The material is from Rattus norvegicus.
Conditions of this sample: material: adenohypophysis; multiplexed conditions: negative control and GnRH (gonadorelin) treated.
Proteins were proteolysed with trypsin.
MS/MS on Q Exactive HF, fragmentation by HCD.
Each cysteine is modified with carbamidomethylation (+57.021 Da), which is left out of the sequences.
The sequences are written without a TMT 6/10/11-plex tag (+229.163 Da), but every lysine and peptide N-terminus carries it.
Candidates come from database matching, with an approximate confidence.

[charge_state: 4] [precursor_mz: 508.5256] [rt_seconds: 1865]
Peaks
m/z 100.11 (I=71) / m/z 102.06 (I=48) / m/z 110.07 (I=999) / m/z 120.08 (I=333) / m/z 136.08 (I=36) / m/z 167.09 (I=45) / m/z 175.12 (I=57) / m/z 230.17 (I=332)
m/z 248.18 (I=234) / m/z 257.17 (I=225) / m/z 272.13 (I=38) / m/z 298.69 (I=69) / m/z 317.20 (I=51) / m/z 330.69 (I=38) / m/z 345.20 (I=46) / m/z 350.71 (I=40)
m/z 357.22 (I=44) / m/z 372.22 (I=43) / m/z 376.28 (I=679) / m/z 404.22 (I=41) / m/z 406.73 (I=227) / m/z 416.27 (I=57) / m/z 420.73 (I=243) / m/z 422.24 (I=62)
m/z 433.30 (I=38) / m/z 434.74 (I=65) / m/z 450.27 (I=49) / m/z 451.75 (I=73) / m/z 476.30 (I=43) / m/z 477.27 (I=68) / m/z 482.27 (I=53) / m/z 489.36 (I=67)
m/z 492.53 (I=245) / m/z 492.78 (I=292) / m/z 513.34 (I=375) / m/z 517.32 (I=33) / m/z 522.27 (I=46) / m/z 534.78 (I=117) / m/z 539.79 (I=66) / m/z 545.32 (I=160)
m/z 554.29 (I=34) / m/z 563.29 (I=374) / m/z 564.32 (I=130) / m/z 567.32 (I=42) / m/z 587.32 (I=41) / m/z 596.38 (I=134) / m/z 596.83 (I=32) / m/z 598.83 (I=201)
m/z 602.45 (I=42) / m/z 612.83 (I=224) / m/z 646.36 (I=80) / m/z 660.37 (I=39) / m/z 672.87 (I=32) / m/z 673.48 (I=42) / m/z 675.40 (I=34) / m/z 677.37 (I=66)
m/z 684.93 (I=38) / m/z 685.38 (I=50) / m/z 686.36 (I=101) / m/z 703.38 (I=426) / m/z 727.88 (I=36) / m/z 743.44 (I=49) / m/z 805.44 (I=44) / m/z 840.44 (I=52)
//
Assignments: 376.28 = y1 | 513.34 = y2 | 257.17 = y2^2 | 660.37 = y3 | 330.69 = y3^2 | 404.22 = y4^2 | 482.27 = y6^2 | 539.79 = y7^2 | 317.20 = b1 | 416.27 = b2 | 545.32 = b3 | 646.36 = b4 | 703.38 = b5 | 840.44 = b6 | 420.73 = b6^2 | 477.27 = b7^2 | 534.78 = b8^2 | 563.29 = b9^2 | 612.83 = b10^2 | 686.36 = b11^2 | 298.69 = y3-CH4SO^2 | 743.44 = y4-CH4SO | 372.22 = y4-CH4SO^2 | 450.27 = y6-CH4SO^2 | 587.32 = y8-H2O^2 | 554.29 = b9-H2O^2 | 517.32 = a3 | 492.53 = prec-CH4SO^4 | 272.13 = internal-DGV | 102.06 = immonium E | 110.07 = immonium H | 120.08 = immonium F | 230.17 = intact tag | 492.78 = prec-CH4SO^4 iso1
Putative peptide: SVETGHLDGVFM[Oxidation]HK
How sure: confident, 99%
Could also be: none close
Calculated mass: 2030.0661 Da | Share of listed intensity explained: 74% | Bond coverage: 13 of 13 | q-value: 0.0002 | Stretches of unproven order: none